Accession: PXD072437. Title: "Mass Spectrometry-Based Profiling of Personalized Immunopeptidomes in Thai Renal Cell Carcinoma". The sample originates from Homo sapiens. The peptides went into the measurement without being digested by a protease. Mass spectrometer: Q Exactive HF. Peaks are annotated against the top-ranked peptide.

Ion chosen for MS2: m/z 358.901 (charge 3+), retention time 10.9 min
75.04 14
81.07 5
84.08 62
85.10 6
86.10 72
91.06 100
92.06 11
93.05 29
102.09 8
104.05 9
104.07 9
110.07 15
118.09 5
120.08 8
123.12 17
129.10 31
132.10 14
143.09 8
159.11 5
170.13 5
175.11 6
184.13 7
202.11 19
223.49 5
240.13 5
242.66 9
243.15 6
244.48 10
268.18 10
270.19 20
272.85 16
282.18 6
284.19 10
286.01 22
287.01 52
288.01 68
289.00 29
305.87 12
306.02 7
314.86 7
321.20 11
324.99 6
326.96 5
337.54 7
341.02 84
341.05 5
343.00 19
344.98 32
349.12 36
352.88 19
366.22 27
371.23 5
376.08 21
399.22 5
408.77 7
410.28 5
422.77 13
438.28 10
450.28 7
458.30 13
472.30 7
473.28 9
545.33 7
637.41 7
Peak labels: y1 (132.10), y5 (637.41), b2 (270.19), b3^2 (184.13), b4 (438.28), b6^2 (366.22), b7^2 (422.77), b8^2 (472.30), a4 (410.28), imm. L/I (86.10), imm. H (110.07)
Peptide: RIPAHRLVL (almost certain, 98%)
PTMs: none
Calculated monoisotopic mass: 1073.6822 Da
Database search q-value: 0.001
Neutral mass: 1073.681 Da